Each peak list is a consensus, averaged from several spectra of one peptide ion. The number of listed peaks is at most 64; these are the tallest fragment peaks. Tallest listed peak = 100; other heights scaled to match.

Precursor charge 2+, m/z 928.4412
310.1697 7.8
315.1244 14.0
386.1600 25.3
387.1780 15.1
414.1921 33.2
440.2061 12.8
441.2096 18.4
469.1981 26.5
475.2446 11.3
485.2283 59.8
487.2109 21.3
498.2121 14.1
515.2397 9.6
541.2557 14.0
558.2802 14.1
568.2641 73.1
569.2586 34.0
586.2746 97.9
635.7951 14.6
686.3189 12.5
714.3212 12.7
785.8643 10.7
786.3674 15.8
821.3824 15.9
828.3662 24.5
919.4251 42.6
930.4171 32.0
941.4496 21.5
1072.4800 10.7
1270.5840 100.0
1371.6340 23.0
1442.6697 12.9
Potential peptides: {"VDAQATPTMLNC[Carbamidomethyl]LMYK": "firm, 99%"}
Modifications: carbamidomethylation on C12 | Theoretical neutral mass: 1854.8678 Da | Intensity explained: 82% | Cleavages seen: 11 of 15 | Stretches of unproven order: V1-D2, P7-T8, C12-L13, Y15-K16
Labelled peaks:
310.1697 7.8 = y(2)
315.1244 14.0 = int(DAQ)
386.1600 25.3 = int(DAQA)
387.1780 15.1 = unknown
414.1921 33.2 = b(4)
440.2061 12.8 = unknown
441.2096 18.4 = y(3)
469.1981 26.5 = unknown
475.2446 11.3 = unknown
485.2283 59.8 = b(5)
487.2109 21.3 = unknown
498.2121 14.1 = unknown
515.2397 9.6 = unknown
541.2557 14.0 = unknown
558.2802 14.1 = a(6)
568.2641 73.1 = b(6)-H2O
569.2586 34.0 = b(6)-H2O isotope
586.2746 97.9 = b(6)
635.7951 14.6 = y(10)++
686.3189 12.5 = y(11)++
714.3212 12.7 = y(5)
785.8643 10.7 = y(13)++
786.3674 15.8 = y(13)++ isotope
821.3824 15.9 = y(14)++
828.3662 24.5 = y(6)
919.4251 42.6 = precursor-H2O++
930.4171 32.0 = unknown
941.4496 21.5 = y(7)
1072.4800 10.7 = y(8)
1270.5840 100.0 = y(10)
1371.6340 23.0 = y(11)
1442.6697 12.9 = y(12)

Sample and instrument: Taxon: Zea mays. Ions fragmented via CID.